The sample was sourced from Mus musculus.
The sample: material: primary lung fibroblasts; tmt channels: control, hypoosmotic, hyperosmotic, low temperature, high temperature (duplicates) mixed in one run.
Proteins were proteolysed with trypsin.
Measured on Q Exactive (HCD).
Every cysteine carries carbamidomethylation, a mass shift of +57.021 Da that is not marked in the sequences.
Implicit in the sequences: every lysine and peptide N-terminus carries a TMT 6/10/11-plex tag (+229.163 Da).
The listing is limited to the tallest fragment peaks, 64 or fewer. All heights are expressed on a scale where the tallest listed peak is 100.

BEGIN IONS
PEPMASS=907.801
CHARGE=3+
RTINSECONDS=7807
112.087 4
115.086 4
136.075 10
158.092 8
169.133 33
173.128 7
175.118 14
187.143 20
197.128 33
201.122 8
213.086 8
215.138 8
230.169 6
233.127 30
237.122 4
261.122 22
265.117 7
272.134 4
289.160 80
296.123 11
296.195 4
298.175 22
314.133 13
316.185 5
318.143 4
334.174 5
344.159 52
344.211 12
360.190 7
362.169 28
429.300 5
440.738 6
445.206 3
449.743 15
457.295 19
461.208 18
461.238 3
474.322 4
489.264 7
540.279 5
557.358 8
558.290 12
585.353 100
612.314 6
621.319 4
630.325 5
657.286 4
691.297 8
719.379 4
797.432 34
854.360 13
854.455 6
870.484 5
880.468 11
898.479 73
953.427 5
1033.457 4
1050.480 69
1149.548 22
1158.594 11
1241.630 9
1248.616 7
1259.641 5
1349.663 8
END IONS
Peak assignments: {"175.118": "y1 +R", "289.160": "y3 +GG", "461.208": "y5 +GD", "691.297": "y7 +TE", "854.360": "y8 +Y", "953.427": "y9 +V", "1050.480": "y10 +P", "1149.548": "y11 +V", "1248.616": "y12 +V", "1349.663": "y13 +T", "344.211": "b1 +N", "457.295": "b2 +L", "585.353": "b3 +Q", "797.432": "b5 +PD", "898.479": "b6 +T", "1158.594": "b8 +PY", "1259.641": "b9 +T", "158.092": "y1-17", "272.134": "y3-17", "1033.457": "y10-17", "880.468": "b6-18", "1241.630": "b9-18", "429.300": "a2", "557.358": "a3", "870.484": "a6", "169.133": "internal-VP-28", "173.128": "internal-TV-28", "187.143": "internal-TI-28", "197.128": "internal-VP", "201.122": "internal-TV", "213.086": "internal-PD", "215.138": "internal-TI", "233.127": "internal-PY-28", "237.122": "internal-YT-28", "261.122": "internal-PY", "265.117": "internal-YT", "296.123": "internal-PDT-18", "296.195": "internal-VVP", "298.175": "internal-TIT-18", "314.133": "internal-PDT", "316.185": "internal-TIT", "344.159": "internal-TPY-18", "360.190": "internal-PVY", "362.169": "internal-TPY", "461.238": "internal-PVYT", "112.087": "imm(R-17)", "136.075": "imm(Y)", "230.169": "whole tag"}
Proposed peptide: NLQPDTPYTITVVPVYTEGDGGR 99%
Explained intensity: 91% | Bond coverage: 17 of 22 | Protein: Collagen alpha-1(XII) chain (Col12a1, Q60847) | Measured neutral mass: 2720.381 Da | Order not fixed by the main ion series: P4-D5, P7-Y8, T17-E18, G19-D20